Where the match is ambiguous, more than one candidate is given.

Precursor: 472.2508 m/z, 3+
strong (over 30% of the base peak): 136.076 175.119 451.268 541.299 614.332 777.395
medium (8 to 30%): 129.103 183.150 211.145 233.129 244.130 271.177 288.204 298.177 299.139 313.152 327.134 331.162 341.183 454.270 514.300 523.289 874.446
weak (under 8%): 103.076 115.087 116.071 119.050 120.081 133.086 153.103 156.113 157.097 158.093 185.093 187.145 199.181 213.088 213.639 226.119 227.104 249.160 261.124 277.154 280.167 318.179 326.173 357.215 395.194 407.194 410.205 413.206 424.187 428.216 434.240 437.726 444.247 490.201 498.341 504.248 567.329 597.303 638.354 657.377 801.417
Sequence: KDPLSPYYYIR
Assignment confidence: 99%
Other possibilities: none
Molecular formula: C68H99N15O18
Monoisotopic mass: 1413.7293 Da
Matched intensity: 83%
Protein match: Uncharacterized protein (FUG_LOCUS122077, A0A4U9F712)
Position in protein: 313-323
Taxon: Gibberella zeae
Peaks accounted for: Imm-Y at 136.08; y4 at 614.33; y3 at 451.27; y5 at 777.40; b5 at 541.30; y1 at 175.12; b5-H2O at 523.29; b2 at 244.13; PY-CO internal at 233.13; PL-CO internal at 183.15; y6 at 874.45; y2 at 288.20; b4 at 454.27; b3 at 341.18; YY-CO internal at 299.14; y2-NH3 at 271.18; PL internal at 211.15; PLS internal at 298.18; YY internal at 327.13; PY internal at 261.12; y6 2+ at 437.73; y3-NH3 at 434.24; YI-CO internal at 249.16; b7 at 801.42; b6 at 638.35; y1-NH3 at 158.09; y4-NH3 at 597.30; PLS-H2O internal at 280.17; DPL internal at 326.17; DPLS internal at 413.21; PYY internal at 424.19; b2-H2O at 226.12; YI internal at 277.15; SP internal at 185.09; b2-NH3 at 227.10; SP-CO internal at 157.10; DP internal at 213.09; YYY internal at 490.20

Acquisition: The material is from Fusarium graminearum. The study characterises heat shock-induced stress granule-like structures in the wheat pathogen Fusarium graminearum, using purification followed by RNA-seq and proteomics. Proteins in the stress granule-enriched fraction were compared with whole-cell lysate under heat shock to find putative stress granule components, such as the mRNA export factor FgYra1. Sample conditions: extract: stress granule-enriched fraction. The proteins underwent trypsin digestion. For these measurements the instrument was Q Exactive.